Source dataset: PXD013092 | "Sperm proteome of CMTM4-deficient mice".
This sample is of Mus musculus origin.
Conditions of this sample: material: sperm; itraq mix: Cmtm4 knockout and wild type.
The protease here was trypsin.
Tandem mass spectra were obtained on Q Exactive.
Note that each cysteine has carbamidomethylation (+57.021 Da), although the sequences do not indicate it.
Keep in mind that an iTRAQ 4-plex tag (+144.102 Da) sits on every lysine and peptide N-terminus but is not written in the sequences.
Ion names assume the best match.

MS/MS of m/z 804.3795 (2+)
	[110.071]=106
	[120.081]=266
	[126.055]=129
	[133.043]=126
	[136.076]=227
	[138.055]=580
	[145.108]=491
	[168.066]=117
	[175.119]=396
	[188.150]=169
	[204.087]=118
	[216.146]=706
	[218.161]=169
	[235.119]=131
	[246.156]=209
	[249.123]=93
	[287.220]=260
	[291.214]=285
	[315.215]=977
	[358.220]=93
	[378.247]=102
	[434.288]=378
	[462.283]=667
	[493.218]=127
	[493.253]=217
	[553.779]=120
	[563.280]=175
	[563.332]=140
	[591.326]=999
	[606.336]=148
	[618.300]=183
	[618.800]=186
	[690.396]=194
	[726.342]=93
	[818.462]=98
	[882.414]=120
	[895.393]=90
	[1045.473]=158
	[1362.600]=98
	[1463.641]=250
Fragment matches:
- 175.119: y1 +R
- 493.218: y4 +ACS
- 882.414: y7 +FLE
- 1045.473: y8 +Y
- 1362.600: y11 +STE
- 246.156: b1 +T
- 563.280: b4 +STE
- 726.342: b5 +Y
- 218.161: a1
- 120.081: imm(F)
- 133.043: imm(C(cam))
- 136.076: imm(Y)
- 145.108: tag ion
Interpretation: TSTEYFLEACSR
Confidence: 0.90
Modifications: only the fixed ones | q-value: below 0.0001 | Protein match: Pleckstrin-2 (Plek2, Q9WV52) | Protein positions: 78-89 | Taxon: Mus musculus | Stretches of unproven order: S2-E4, F6-E8, A9-S11